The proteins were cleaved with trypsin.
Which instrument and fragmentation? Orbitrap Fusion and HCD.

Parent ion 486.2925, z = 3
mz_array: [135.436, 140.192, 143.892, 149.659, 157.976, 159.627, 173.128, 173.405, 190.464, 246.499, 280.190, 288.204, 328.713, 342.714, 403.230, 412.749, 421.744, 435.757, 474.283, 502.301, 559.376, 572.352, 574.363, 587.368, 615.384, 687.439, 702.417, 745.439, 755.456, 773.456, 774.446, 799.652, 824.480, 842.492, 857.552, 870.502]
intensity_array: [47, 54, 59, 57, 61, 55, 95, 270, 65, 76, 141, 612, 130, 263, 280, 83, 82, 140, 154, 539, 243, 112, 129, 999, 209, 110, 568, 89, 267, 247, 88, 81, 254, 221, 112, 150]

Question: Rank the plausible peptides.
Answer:
1. LRGFLPASLVDLR 0.99

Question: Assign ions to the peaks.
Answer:
* 288.204 = y2
* 403.230 = y3
* 502.301 = y4
* 615.384 = y5
* 702.417 = y6
* 773.456 = y7
* 870.502 = y8
* 435.757 = y8++
* 474.283 = b4
* 587.368 = b5
* 342.714 = b6++
* 755.456 = b7
* 842.492 = b8
* 421.744 = b8++
* 824.480 = b8-H2O
* 412.749 = b8-H2O++
* 559.376 = a5